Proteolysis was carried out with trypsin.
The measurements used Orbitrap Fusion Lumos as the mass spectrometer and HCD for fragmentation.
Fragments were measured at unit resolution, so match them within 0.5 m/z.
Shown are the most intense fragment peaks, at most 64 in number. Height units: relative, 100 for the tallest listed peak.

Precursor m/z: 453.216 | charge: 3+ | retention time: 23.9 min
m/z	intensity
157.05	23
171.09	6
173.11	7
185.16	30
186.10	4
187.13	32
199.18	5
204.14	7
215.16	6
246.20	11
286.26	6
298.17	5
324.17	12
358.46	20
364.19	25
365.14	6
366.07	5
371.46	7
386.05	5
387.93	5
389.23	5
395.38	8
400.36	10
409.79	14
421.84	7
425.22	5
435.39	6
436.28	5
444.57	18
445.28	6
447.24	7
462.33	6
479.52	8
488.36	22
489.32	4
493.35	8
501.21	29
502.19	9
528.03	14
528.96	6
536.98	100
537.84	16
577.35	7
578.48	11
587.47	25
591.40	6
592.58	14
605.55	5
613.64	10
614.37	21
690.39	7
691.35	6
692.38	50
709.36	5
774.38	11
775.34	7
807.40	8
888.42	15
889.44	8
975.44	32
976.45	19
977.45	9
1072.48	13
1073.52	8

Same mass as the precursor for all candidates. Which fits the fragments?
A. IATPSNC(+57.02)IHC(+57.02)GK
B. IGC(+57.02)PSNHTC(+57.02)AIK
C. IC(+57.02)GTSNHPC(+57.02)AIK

IATPSNC(+57.02)IHC(+57.02)GK, listed as A.

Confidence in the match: 0.99
Identified fragments:
mz,ion
185.16,b2
187.13,y2-NH3
204.14,y2
286.26,b3
358.46,y9+++
364.19,y3
365.14,y3 isotope
387.93,y6++
444.57,y7++
488.36,y8++
501.21,y4
502.19,y4 isotope
536.98,y9++
587.47,y10++
614.37,y5
774.38,y6
775.34,y6 isotope
888.42,y7
889.44,y7 isotope
975.44,y8
976.45,y8 isotope
1072.48,y9
1073.52,y9 isotope